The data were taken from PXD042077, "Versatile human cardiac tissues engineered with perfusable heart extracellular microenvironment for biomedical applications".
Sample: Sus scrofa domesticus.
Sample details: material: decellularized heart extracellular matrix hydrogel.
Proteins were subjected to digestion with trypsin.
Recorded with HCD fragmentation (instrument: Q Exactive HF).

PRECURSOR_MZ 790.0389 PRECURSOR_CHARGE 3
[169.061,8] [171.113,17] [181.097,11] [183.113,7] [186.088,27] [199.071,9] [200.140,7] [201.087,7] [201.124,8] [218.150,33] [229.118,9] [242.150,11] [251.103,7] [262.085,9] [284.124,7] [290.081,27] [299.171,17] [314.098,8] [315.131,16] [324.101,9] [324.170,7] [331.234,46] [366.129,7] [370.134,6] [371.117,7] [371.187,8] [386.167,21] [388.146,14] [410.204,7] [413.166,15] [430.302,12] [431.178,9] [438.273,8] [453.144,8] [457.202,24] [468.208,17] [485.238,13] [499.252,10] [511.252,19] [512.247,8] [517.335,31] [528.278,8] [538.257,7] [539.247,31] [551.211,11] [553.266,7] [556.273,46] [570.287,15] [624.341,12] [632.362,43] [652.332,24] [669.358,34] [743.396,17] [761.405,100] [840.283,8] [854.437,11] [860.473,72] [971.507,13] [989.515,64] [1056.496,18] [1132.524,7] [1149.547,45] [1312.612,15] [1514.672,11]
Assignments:
ion	m/z
b2	171.11
int(NA)	186.09
y2-H2O	200.14
int(AE)	201.09
y2-NH3	201.12
y2	218.15
int(EV)	229.12
b3	242.15
int(C(cam)E-CO)	262.09
int(C(cam)E)	290.08
int(NAI)	299.17
int(AEN)	315.13
int(YC(cam))	324.10
y3	331.23
int(SDY)	366.13
int(AAEN)	386.17
int(GQSD)	388.15
y4	430.30
int(VEDS)	431.18
int(YC(cam)E)	453.14
b5-NH3	468.21
b5	485.24
y5	517.34
a6	528.28
b6-H2O	538.26
b6-NH3	539.25
b6	556.27
y6	632.36
b7-NH3	652.33
b7	669.36
y7-H2O	743.40
y7	761.41
b9	854.44
y8	860.47
y9-H2O	971.51
y9	989.52
b11	1056.50
y10-NH3	1132.52
y10	1149.55
y11	1312.61
y13	1514.67
Candidates:
1. VAAENAIGQSDYC(cam)EVEDSVLAK (99%)
Elemental formula: C99H158N26O39S
Mass error: +2.0 ppm
Matched intensity: 80%
Bond coverage: 16 of 21